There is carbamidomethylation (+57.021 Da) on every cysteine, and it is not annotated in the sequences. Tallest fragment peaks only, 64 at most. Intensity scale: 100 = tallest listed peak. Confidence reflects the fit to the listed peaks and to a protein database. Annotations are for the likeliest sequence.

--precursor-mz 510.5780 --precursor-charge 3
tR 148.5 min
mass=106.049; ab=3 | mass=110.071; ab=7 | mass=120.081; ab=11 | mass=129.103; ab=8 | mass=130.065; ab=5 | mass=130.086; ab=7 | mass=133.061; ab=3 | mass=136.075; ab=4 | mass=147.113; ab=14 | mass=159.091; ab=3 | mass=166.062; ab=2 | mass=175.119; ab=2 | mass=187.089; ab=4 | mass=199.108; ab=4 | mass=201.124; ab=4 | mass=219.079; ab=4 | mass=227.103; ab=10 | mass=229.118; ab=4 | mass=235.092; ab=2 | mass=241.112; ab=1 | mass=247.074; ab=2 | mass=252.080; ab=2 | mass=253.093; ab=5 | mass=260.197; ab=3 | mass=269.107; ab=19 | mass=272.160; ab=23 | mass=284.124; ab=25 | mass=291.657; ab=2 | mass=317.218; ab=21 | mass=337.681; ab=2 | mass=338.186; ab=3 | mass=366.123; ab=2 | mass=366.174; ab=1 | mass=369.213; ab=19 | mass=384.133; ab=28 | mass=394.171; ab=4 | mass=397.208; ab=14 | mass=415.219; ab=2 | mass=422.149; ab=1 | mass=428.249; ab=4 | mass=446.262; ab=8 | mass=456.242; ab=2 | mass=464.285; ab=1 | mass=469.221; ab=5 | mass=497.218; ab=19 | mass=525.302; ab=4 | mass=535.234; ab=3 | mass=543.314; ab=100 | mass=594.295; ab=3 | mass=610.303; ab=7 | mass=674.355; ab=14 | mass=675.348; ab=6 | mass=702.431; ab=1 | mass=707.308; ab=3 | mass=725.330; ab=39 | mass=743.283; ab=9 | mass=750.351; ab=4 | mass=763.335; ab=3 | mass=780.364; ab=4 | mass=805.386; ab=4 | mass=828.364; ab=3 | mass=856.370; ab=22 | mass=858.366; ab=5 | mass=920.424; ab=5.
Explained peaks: 110.071 [imm H], 129.103 [y1-H2O], 130.086 [y1-NH3], 147.113 [y1], 199.108 [internal PE-CO], 201.124 [internal DI-CO], 219.079 [internal DM-CO], 227.103 [internal PE], 229.118 [internal DI], 241.112 [a2], 247.074 [internal DM], 253.093 [internal HD], 260.197 [y2], 269.107 [b2], 272.160 [y5^2+], 284.124 [internal PEG], 317.218 [y3], 337.681 [y6^2+], 366.123 [b3-H2O], 384.133 [b3], 397.208 [internal PEGI], 428.249 [y4-H2O], 446.262 [y4], 469.221 [a4], 497.218 [b4], 525.302 [y5-H2O], 543.314 [y5], 610.303 [b5], 674.355 [y6], 725.330 [b6], 856.370 [b7], 920.424 [y8]
What it could be:
  MHDILDMMPEGIK, probability 0.99
Modifications: none
Calculated monoisotopic mass: 1528.7088 Da
Bond coverage: 11 of 12
From protein: Pre-mRNA-processing-splicing factor 8 (PRPF8, Q6P2Q9)
Protein positions: 690-702
Species: Homo sapiens
Neutral mass: 1528.712 Da
Order taken from the database: M1-H2

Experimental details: Derived from Homo sapiens. Conditions of this sample: material: peripheral blood mononuclear cell nuclear extract; treatment: none (nuclear proteome); extract: nuclear extract, FASP digest; method: label-free, SAX fractionation; fraction: SAX pH 3. Fragmentation mode: HCD.